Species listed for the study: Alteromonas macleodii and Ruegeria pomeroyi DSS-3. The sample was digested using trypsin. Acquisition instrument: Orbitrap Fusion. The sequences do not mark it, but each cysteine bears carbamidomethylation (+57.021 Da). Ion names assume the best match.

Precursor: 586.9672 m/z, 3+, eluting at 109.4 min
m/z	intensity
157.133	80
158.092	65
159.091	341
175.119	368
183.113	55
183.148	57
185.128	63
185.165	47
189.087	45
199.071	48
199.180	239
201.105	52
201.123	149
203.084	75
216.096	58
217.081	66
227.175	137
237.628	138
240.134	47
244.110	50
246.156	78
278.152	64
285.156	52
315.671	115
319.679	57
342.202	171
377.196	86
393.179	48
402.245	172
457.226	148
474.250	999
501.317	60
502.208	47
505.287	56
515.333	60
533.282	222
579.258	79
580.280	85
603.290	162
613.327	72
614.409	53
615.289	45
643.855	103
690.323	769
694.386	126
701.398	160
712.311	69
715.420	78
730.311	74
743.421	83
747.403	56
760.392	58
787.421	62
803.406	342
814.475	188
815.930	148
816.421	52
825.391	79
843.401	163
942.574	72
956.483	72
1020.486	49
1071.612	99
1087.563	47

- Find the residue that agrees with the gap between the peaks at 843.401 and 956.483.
  A residue mass of 113.084, that of leucine or isoleucine (L/I), matches the observed gap of 113.082.

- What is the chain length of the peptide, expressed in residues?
  It contains 17 residues.

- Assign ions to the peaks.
  474.250 -> y4, 690.323 -> y6, 175.119 -> y1, 803.406 -> y7, 199.180 -> a2, 342.202 -> b3, 843.401 -> b9, 603.290 -> y5, 201.123 -> int(LS), 457.226 -> y4-NH3, 237.628 -> y4^2, 227.175 -> b2, 377.196 -> y3, 825.391 -> b9-H2O, 246.156 -> y2, 203.084 -> int(MA), 956.483 -> b10, 217.081 -> int(SE), 158.092 -> y1-NH3, 183.113 -> int(LS-H2O), 285.156 -> int(GGGL), 199.071 -> int(SE-H2O), 1087.563 -> y11, 189.087 -> int(SE-CO), 615.289 -> y12-H2O^2

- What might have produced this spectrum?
  LLDIGCGGGLLSEPMAR
Reliability: very strong, 99%